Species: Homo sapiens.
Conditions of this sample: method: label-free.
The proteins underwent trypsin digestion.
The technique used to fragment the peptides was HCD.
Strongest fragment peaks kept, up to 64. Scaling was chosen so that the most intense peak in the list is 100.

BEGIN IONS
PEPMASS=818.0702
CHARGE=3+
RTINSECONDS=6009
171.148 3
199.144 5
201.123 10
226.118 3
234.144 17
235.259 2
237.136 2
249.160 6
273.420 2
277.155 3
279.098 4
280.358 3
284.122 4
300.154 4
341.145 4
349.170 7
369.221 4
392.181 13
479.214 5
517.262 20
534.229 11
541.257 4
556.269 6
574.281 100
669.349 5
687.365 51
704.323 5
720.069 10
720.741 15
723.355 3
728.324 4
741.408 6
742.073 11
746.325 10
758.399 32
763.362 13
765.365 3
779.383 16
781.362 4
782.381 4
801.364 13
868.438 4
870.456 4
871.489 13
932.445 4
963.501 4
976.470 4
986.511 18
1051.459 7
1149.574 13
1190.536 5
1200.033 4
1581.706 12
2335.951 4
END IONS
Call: YLDSLGNPSAN(deam)GLYDLALGPADSK (0.95)
PTMs: deamidation on N11; Formula: C108H166N26O39; Theoretical neutral mass: 2451.1806 Da; From protein: DNA-directed RNA polymerase I subunit RPA1 (POLR1A, O95602); Precursor neutral mass: 2451.189 Da; Stretches of unproven order: Y1-L2, L5-N7, P8-G12, P20-A21, S23-K24
Peak labels:
mz,ion
234.144,y2 +SK
349.170,y3 +D
517.262,y5 +PA
574.281,y6 +G
687.365,y7 +L
758.399,y8 +A
871.489,y9 +L
986.511,y10 +D
1149.574,y11 +Y
277.155,b2 +YL
392.181,b3 +D
479.214,b4 +S
763.362,b7 +LGN
1190.536,b12
1581.706,b15 +LYD
556.269,y6-18
669.349,y7-18
746.325,b7-17
249.160,a2
201.123,internal SL
226.118,internal GPA
279.098,internal YD
284.122,internal PAD
300.154,internal DLA
341.145,internal GPAD
541.257,internal PSAN(deam)GL